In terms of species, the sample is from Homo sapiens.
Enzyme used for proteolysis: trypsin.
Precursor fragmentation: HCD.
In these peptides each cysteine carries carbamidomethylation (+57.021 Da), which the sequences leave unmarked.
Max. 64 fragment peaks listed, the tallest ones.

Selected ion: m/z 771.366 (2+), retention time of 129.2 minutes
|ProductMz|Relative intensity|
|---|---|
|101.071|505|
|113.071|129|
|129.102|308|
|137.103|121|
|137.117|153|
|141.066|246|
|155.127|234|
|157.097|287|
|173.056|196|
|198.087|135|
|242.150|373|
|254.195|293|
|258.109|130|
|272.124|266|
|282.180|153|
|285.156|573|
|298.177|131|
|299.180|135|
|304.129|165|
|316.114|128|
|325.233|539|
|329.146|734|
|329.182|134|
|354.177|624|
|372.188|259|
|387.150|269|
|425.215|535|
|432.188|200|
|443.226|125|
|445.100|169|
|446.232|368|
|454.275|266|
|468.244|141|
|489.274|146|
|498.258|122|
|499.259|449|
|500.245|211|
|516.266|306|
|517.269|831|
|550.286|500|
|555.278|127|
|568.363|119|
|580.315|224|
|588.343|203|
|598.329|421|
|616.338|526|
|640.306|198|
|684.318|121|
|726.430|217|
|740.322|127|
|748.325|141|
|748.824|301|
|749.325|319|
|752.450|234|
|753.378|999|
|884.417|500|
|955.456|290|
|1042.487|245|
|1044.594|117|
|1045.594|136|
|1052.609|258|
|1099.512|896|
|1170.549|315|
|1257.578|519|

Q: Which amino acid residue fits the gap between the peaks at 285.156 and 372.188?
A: Taking the difference yields 87.032, in agreement with serine (S), residue mass 87.032.

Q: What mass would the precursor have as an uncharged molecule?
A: The expression (m/z − 1.00728) × 2 evaluates to 1540.717 Da.

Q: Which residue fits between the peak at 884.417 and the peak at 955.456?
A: With a residue mass of 71.037, alanine (A) matches the gap of 71.039.

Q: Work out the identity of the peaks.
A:
468.244 → y4
555.278 → y5 +S
753.378 → y7 +PT
884.417 → y8 +M
955.456 → y9 +A
1042.487 → y10 +S
1099.512 → y11 +G
1170.549 → y12 +A
1257.578 → y13 +S
157.097 → b1 +[Carbamyl]-L
285.156 → b2 +Q
372.188 → b3 +S
443.226 → b4 +A
500.245 → b5 +G
684.318 → y14-H2O++
354.177 → b3-H2O
425.215 → b4-H2O
640.306 → b7-H2O
129.102 → a1
101.071 → immonium Q

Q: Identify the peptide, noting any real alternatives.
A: [Carbamyl]-LQSAGSAMPTSSSFK
Certainty: very strong

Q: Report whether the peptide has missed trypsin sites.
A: None present.